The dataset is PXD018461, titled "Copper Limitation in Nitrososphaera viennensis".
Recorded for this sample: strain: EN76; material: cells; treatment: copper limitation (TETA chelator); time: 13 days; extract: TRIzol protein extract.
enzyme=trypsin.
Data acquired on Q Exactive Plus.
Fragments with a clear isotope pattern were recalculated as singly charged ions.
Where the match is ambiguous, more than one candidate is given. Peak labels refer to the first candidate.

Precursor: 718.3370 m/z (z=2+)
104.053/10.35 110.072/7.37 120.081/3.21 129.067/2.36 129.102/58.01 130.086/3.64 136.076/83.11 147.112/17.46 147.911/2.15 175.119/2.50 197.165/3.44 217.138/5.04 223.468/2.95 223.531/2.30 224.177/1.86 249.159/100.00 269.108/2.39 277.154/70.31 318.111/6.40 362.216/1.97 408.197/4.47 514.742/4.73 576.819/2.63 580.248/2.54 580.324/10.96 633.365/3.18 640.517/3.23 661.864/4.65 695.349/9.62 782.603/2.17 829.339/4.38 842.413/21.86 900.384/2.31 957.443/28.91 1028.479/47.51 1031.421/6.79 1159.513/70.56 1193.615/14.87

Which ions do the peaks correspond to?
147.112 = y1 +K, 580.324 = y4 +NYR, 695.349 = y5 +D, 842.413 = y6 +F, 957.443 = y7 +D, 1028.479 = y8 +A, 514.742 = y8(2+), 1159.513 = y9 +M, 277.154 = b2 +YL, 408.197 = b3 +M, 129.102 = y1-H2O, 130.086 = y1-NH3, 249.159 = a2, 318.111 = int MAD, 104.053 = immonium M, 120.081 = immonium F, 136.076 = immonium Y

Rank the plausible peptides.
#1 YLMADFDNYRK	confident, 99%

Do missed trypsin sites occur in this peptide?
Total missed: 1 (after R10).

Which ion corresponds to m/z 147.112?
m/z 147.112 is due to y1, that is, the last residue (K), charge 1+.